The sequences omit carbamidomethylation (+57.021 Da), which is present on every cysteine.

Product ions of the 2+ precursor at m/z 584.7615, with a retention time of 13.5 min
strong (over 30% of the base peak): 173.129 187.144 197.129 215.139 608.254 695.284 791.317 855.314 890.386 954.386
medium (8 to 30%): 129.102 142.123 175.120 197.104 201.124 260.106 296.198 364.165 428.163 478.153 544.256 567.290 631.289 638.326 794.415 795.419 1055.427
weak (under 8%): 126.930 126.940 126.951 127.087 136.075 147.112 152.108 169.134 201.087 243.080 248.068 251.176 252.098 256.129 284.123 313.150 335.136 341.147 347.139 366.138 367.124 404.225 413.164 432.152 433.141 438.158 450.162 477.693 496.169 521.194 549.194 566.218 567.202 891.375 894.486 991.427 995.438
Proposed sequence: LTVCSPM(ox)GCK
Match probability: 0.99
Error: -0.2 ppm; Matched intensity: 72%; Bonds covered: 7 of 9; Measured neutral mass: 1167.508 Da; Residues the ladder does not order: P6-M7, G8-C9
Ion assignments:
147.11 → y1
364.17 → y3
608.25 → y5
695.28 → y6
855.31 → y7
428.16 → y7^2+
954.39 → y8
477.69 → y8^2+
1055.43 → y9
215.14 → b2
129.10 → y1-H2O
347.14 → y3-NH3
544.26 → y5-CH4SO
631.29 → y6-CH4SO
791.32 → y7-CH4SO
890.39 → y8-CH4SO
991.43 → y9-CH4SO
197.13 → b2-H2O
296.20 → b3-H2O
187.14 → a2
173.13 → int(TV-CO)
201.12 → int(TV)
248.07 → int(CS)
260.11 → int(VC)

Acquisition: The digest was prepared with trypsin. Precursor fragmentation: HCD.